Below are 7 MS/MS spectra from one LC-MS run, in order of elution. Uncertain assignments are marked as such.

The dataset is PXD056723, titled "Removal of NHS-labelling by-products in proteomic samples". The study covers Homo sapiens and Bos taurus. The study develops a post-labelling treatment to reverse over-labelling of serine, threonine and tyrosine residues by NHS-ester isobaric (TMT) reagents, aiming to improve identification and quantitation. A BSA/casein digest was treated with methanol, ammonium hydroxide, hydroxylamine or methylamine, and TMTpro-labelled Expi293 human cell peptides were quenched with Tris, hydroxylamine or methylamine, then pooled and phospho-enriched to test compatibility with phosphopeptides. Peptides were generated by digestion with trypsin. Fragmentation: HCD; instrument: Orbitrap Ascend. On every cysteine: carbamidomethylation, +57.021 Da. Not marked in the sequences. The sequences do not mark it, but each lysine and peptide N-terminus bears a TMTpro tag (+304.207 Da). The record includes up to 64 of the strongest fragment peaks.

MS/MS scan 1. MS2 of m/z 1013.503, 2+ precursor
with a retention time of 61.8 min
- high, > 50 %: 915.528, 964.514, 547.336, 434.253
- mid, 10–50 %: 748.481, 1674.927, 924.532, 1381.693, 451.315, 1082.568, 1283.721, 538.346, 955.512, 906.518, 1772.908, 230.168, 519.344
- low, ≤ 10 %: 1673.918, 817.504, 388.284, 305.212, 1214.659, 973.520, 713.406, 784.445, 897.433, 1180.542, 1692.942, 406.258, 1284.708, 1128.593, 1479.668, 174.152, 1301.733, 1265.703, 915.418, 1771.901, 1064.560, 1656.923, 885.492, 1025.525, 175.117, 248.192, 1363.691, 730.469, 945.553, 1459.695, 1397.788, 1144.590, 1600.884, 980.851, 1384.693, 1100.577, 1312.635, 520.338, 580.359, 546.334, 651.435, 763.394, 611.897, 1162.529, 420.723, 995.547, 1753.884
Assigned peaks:
  451.315 y1
  538.346 y2
  651.435 y3
  748.481 y4
  1144.590 y7
  1479.668 y10
  434.253 b1
  547.336 b2
  520.338 y2-H2O
  730.469 y4-H2O
  817.504 y5-H3PO4
  945.553 y6-H3PO4
  1025.525 y6-H2O
  1381.693 y10-H3PO4
  713.406 b4-H3PO4
  784.445 b5-H3PO4
  885.492 b6-H3PO4
  1180.542 b8-H3PO4
  406.258 a1
  519.344 a2
  964.514 p-H3PO4^2+
  305.212 cleaved tag
Candidate peptides: {"EIPS[Phospho]ATQS[Phospho]PISK": "90%", "EIPSAT[Phospho]QS[Phospho]PISK": "5%"}
Share of listed intensity explained: 52%
Bond coverage: 7 of 11

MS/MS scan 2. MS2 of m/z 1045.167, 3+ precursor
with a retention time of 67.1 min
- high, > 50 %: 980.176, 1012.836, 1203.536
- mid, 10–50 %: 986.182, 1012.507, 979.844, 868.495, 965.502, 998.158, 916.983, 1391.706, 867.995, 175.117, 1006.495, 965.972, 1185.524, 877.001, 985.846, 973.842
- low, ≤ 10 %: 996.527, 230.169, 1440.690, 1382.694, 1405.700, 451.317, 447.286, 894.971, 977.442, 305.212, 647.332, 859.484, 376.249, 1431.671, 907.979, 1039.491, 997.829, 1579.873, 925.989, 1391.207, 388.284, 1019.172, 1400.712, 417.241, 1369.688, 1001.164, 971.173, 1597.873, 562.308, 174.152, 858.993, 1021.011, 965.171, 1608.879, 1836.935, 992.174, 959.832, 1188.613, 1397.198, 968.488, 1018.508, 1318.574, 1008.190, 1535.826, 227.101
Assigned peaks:
  175.117 y1
  417.241 y3
  647.332 y5
  977.442 y8
  1203.536 y10
  1318.574 y11
  1535.826 b8
  965.972 b11^2+
  1185.524 y10-H2O
  1188.613 y18-H3PO4^2+
  562.308 b3-H3PO4
  916.983 b11-H3PO4^2+
  965.502 b12-H3PO4^2+
  1012.507 p-H3PO4^3+
  1039.491 p-NH3^3+
  305.212 cleaved tag
Candidate peptides: {"S[Phospho]TSSRSLKS[Phospho]LDPENSETELER": "25%", "STS[Phospho]SRSLKS[Phospho]LDPENSETELER": "20%", "STSSRS[Phospho]LKS[Phospho]LDPENSETELER": "10%", "STSS[Phospho]RSLKS[Phospho]LDPENSETELER": "5%"}

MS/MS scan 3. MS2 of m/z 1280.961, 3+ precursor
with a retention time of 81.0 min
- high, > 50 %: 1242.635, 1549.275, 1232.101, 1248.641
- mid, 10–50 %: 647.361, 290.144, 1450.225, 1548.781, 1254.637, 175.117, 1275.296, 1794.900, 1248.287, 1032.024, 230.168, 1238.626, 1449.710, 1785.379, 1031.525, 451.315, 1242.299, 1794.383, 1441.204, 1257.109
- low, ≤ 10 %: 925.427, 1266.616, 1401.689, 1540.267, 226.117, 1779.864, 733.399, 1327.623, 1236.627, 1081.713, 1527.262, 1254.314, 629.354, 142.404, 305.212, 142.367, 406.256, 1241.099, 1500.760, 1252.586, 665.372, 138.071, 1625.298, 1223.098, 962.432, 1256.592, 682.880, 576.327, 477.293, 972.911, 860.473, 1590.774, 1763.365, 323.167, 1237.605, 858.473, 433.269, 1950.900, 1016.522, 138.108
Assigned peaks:
  175.117 y1
  290.144 y2
  682.880 y12^2+
  733.399 y13^2+
  1031.525 y19^2+
  1449.710 y28^2+
  406.256 b1
  477.293 b2
  665.372 b4
  1779.864 b15
  1441.204 y28-NH3^2+
  647.361 b4-H2O
  925.427 b6-H2O
  1248.287 p-H3PO4^3+
  1275.296 p-NH3^3+
  323.167 int. PPQ
  305.212 cleaved tag
  1032.024 y19^2+ isotope
Candidate peptides: {"TASTPT[Phospho]PPQTGGGLEPQANGETPQVAVIVRPDDR": "50%", "TAST[Phospho]PTPPQTGGGLEPQANGETPQVAVIVRPDDR": "35%"}

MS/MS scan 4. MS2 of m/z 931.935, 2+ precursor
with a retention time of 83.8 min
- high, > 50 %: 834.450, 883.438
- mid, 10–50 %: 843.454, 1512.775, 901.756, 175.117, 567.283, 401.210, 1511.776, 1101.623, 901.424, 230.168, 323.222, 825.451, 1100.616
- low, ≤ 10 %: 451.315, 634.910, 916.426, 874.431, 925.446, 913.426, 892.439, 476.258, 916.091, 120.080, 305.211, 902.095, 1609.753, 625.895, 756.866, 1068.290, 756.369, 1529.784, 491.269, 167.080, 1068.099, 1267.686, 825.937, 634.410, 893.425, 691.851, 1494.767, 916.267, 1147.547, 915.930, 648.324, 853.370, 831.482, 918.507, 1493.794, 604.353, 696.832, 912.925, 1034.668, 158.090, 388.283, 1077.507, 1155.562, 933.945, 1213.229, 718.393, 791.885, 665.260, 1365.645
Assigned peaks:
  175.117 y1
  401.210 y3
  665.260 y5
  491.269 b2
  604.353 b3
  718.393 b5
  831.482 b6
  918.507 b7
  158.090 y1-NH3
  567.283 y5-H3PO4
  1100.616 b9-H3PO4
  305.211 cleaved tag
Candidate peptides: {"GEIGGLSLS[Phospho]PS[Phospho]PER": "85%"}
Share of listed intensity explained: 16%
Bond coverage: 8 of 13

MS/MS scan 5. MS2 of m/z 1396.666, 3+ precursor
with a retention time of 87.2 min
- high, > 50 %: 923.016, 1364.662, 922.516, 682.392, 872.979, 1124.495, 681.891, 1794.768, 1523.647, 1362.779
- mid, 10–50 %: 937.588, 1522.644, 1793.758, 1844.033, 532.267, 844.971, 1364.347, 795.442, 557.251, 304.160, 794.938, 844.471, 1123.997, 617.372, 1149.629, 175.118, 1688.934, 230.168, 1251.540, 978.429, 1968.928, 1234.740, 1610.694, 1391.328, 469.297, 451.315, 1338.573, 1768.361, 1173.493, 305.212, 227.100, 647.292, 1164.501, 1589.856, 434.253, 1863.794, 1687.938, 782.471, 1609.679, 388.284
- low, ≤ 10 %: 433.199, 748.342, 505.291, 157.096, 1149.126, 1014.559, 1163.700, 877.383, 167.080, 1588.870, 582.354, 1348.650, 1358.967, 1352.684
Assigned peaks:
  175.118 y1
  304.160 y2
  433.199 y3
  532.267 y4
  647.292 y5
  748.342 y6
  877.383 y7
  978.429 y8
  1164.501 y9
  1251.540 y10
  1338.573 y11
  1522.644 y13
  1609.679 y14
  1793.758 y16
  434.253 b1
  505.291 b2
  937.588 b3
  469.297 b3^2+
  617.372 b7^2+
  1362.779 b8
  681.891 b8^2+
  1588.870 b10
  794.938 b10^2+
  1687.938 b11
  844.471 b11^2+
  872.979 b12^2+
  1844.033 b13
  922.516 b13^2+
  1014.559 b15^2+
  1123.997 y21-H3PO4^2+
  1149.126 b18-H3PO4^2+
  157.096 int. VG
  227.100 int. EP
  305.212 cleaved tag
  682.392 b8^2+ isotope
  795.442 b10^2+ isotope
  844.971 b11^2+ isotope
  923.016 b13^2+ isotope
  1149.629 b18-H3PO4^2+ isotope
  1523.647 y13 isotope
  1610.694 y14 isotope
  1688.934 b11 isotope
  1794.768 y16 isotope
Candidate peptides: {"EAKPGAAEPEVGVPSSLS[Phospho]PSSPSSSWTETDVEER": "75%", "EAKPGAAEPEVGVPSS[Phospho]LSPSSPSSSWTETDVEER": "20%"}

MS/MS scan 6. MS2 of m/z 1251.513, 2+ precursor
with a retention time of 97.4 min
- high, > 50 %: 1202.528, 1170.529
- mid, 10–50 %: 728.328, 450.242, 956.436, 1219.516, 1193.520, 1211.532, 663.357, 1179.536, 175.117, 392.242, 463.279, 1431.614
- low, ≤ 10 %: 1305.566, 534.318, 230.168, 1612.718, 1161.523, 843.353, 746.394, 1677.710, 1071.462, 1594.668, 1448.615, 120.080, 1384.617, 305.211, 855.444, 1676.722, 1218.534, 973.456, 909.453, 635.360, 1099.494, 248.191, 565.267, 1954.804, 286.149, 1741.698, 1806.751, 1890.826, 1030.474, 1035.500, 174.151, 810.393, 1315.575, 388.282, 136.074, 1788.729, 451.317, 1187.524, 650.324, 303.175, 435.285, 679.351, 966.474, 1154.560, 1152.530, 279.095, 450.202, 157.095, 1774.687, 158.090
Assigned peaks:
  175.117 y1
  303.175 y2
  450.242 y3
  565.267 y4
  728.328 y5
  843.353 y6
  956.436 y7
  1071.462 y8
  1218.534 y9
  1305.566 y10
  392.242 b1
  463.279 b2
  534.318 b3
  663.357 b4
  810.393 b5
  973.456 b6
  1030.474 b7
  1774.687 b13
  158.090 y1-NH3
  286.149 y2-NH3
  1431.614 y12-H3PO4
  1594.668 y13-H3PO4
  1741.698 y14-H3PO4
  746.394 b5-CH4SO
  909.453 b6-CH4SO
  966.474 b7-CH4SO
  1099.494 b8-H3PO4
  1448.615 b11-H3PO4
  1676.722 b13-H3PO4
  1954.804 b15-H3PO4
  435.285 a2
  635.360 a4
  1202.528 p-H3PO4^2+
  1219.516 p-CH4SO^2+
  279.095 int. DY
  120.080 imm. F
  136.074 imm. Y
  305.211 cleaved tag
Candidate peptides: {"SAAEM[Oxidation]YGS[Phospho]SFDLDYDFQR": "95%"}
Share of listed intensity explained: 65%
Bond coverage: 17 of 17

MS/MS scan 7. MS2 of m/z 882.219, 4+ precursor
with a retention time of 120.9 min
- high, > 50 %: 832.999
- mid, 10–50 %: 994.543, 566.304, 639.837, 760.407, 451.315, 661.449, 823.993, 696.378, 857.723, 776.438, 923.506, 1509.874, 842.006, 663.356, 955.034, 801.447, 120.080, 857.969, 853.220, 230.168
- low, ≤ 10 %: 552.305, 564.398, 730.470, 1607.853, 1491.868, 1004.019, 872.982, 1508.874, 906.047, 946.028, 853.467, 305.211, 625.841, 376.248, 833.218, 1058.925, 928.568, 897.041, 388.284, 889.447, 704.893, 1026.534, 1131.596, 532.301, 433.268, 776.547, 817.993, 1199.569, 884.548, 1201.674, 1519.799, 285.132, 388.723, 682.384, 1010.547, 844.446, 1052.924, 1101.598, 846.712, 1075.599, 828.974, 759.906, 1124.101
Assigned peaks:
  451.315 y1
  564.398 y2
  661.449 y3
  1004.019 y12^2+
  433.268 b1
  663.356 b3
  776.438 b4
  923.506 b5
  994.543 b6
  1131.596 b7
  566.304 b7^2+
  639.837 b8^2+
  696.378 b9^2+
  1519.799 b10
  760.407 b10^2+
  844.446 b12^2+
  730.470 y4-H3PO4
  928.568 y6-H3PO4
  955.034 y12-H3PO4^2+
  1075.599 y14-H3PO4^2+
  1201.674 b16-H3PO4^2+
  857.723 p-H3PO4^4+
  285.132 int. HF
  120.080 imm. F
  305.211 cleaved tag
  857.969 p-H3PO4^4+ isotope
Candidate peptides: {"QTELFAHFIQPAAQKT[Phospho]PTS[Phospho]PLK": "95%"}
Share of listed intensity explained: 53%
Bond coverage: 13 of 21